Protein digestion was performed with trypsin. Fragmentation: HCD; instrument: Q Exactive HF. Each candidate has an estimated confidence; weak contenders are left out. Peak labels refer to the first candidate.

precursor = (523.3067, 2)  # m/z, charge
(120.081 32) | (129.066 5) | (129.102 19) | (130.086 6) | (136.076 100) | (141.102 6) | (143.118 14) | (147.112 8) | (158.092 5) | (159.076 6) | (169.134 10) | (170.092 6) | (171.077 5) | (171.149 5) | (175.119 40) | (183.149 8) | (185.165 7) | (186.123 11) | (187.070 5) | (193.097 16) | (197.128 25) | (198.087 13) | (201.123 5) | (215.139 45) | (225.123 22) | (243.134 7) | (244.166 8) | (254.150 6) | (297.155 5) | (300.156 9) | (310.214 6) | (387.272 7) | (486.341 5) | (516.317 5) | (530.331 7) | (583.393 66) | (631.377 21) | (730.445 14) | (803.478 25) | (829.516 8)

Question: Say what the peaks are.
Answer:
- 136.076: imm(Y)
- 158.092: y1-NH3
- 169.134: internal PV-CO
- 175.119: y1
- 197.128: internal PV
- 215.139: a2
- 225.123: b2-H2O
- 243.134: b2
- 300.156: b3
- 310.214: internal PVI
- 387.272: y3
- 486.341: y4
- 583.393: y5
- 803.478: y7

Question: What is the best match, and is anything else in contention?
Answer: ELGYPVIVR (confidence 99%)

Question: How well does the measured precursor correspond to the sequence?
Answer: Theory gives m/z 523.3057; the error is then +2.0 ppm.

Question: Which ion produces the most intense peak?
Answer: The ion imm(Y) accounts for m/z 136.076: the immonium ion of tyrosine.

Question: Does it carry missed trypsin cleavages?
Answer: Zero.

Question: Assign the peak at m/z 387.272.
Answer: That's y3 at m/z 387.272, in other words the last 3 residues (IVR), charge 1+.